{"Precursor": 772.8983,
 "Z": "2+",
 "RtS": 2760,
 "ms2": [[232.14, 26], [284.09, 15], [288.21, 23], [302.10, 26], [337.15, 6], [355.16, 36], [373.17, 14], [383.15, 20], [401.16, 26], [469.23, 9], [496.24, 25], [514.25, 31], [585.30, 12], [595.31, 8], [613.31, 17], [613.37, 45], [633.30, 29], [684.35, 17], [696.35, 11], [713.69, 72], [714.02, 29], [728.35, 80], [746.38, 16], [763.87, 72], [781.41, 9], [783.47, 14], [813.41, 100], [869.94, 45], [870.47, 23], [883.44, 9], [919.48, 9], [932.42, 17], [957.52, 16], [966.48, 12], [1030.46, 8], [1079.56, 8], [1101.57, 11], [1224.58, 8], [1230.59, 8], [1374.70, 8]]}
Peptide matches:
* AVSGEGSSSGLPIDLR, probability 90%
Formula: C64H109N19O25 | Calculated monoisotopic mass: 1543.7842 Da | Bonds covered: 6 of 15 | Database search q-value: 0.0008 | Measured neutral mass: 1543.782 Da | Order taken from the database: A1-V2, S3-E5, G6-S7, G10-L11, P12-D14, L15-R16
Peak labels: y2 (288.21) | y5 (613.37) | y7 (783.47) | b11 (932.42) | y9 (957.52) | y11 (1101.57) | y14 (1374.70)

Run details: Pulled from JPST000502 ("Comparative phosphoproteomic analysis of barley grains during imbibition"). Conditions of this sample: organism: Hordeum vulgare; strain: Golden Promise; material: embryo; extract: phosphopeptide enrichment (HAMMOC, titania). The proteins underwent trypsin digestion. The instrument was TripleTOF 5600.